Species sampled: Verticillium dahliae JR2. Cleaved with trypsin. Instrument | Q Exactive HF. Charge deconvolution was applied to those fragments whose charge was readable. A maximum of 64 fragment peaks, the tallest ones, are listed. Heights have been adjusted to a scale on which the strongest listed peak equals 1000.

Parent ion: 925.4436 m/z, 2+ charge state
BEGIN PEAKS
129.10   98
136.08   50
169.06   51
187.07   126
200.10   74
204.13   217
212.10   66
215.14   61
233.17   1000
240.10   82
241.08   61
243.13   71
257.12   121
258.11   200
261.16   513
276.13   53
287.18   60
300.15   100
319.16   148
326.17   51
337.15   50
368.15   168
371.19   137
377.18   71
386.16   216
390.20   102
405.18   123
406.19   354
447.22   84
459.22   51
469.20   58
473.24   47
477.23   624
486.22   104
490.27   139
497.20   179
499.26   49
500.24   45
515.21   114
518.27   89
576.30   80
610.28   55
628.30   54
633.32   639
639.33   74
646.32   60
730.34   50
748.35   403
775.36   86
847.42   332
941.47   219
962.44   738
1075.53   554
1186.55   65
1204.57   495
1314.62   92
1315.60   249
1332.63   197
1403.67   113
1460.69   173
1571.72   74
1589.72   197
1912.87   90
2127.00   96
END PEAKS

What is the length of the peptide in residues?
Number of residues: 18.

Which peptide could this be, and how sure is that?
FIEGAQEIDVDGVASDGK - 0.99

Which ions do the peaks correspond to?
[(129.10, "y1-H2O"), (169.06, "int. EG-H2O"), (187.07, "int. EG"), (200.10, "int. AQ"), (204.13, "y2"), (215.14, "int. IE-CO"), (233.17, "a2"), (240.10, "int. QE-H2O"), (243.13, "int. IE"), (257.12, "int. GAQ"), (258.11, "int. QE"), (261.16, "b2"), (300.15, "int. IEG"), (319.16, "y3"), (371.19, "int. QEI"), (386.16, "int. EGAQ"), (390.20, "b3"), (406.19, "y4"), (447.22, "b4"), (459.22, "y5-H2O"), (477.23, "y5"), (486.22, "int. QEID"), (490.27, "a5"), (518.27, "b5"), (576.30, "y6"), (633.32, "y7"), (646.32, "b6"), (730.34, "y8-H2O"), (748.35, "y8"), (775.36, "b7"), (847.42, "y9"), (962.44, "y10"), (1075.53, "y11"), (1204.57, "y12"), (1314.62, "y13-H2O"), (1315.60, "y13-NH3"), (1332.63, "y13"), (1403.67, "y14"), (1460.69, "y15"), (1571.72, "y16-H2O"), (1589.72, "y16")]

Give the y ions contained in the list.
y2, y3, y4, y5, y6, y7, y8, y9, y10, y11, y12, y13, y14, y15 and y16.

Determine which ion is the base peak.
Peak m/z 233.17 -> a2: the first 2 residues (FI), charge 1+, minus CO.

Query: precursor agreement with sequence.
Referenced to the computed m/z of 925.4443, the error is -0.8 ppm.

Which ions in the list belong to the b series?
b2, b3, b4, b5, b6 and b7.